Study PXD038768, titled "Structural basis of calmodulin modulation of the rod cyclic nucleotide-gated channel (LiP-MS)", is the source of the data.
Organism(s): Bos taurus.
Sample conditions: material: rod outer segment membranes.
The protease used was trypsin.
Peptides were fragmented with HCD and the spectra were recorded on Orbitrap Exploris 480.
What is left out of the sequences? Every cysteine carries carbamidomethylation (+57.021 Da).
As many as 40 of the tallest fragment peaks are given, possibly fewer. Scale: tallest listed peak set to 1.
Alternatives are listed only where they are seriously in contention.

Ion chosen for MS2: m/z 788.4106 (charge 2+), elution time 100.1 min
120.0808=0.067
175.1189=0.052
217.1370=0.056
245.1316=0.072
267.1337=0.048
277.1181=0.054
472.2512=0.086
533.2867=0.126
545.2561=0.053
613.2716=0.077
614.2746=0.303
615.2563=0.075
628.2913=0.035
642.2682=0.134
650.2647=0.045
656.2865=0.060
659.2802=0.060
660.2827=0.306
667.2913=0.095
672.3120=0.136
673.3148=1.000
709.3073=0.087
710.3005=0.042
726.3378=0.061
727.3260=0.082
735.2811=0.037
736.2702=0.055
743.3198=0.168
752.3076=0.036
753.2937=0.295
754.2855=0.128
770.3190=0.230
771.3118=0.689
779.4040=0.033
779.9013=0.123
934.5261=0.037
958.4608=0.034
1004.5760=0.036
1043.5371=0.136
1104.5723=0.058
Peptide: RLSDETLLDIMNR
Probability: 60%
Other contenders: something unlisted (40%)
Fragment ions: 175.12 (y1); 472.25 (b4); 533.29 (y4); 779.40 (parent-H2O++); 779.90 (parent-NH3++); 1043.54 (b9); 1104.57 (y9)